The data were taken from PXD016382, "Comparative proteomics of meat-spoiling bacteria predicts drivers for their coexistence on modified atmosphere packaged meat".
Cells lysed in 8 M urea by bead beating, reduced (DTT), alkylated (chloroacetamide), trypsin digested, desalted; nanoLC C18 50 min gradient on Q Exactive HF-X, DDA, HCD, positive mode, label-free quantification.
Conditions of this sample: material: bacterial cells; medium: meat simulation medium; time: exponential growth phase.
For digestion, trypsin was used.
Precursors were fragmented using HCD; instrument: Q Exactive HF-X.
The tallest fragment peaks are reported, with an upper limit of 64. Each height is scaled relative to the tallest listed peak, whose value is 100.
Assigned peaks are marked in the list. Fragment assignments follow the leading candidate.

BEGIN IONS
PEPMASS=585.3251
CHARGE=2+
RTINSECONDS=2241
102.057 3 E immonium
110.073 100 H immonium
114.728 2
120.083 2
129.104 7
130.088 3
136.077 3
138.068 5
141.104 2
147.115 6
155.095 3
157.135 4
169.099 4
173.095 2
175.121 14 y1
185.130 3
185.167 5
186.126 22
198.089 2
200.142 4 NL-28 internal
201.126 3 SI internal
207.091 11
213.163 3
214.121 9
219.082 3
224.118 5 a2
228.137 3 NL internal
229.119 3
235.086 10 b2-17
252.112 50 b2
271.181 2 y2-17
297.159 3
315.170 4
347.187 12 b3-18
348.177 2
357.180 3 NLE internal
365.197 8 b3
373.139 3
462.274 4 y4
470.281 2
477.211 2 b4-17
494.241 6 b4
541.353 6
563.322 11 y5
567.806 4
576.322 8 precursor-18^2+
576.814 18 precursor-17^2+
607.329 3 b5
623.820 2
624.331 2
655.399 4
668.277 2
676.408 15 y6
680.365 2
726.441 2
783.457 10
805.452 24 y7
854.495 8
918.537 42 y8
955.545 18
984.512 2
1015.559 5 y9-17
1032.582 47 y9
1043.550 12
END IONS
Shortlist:
1. HNLELTSSIR (secure, 99%)
Mods: none; Bonds covered: 7 of 9; Species: Carnobacterium divergens; Measured neutral mass: 1168.636 Da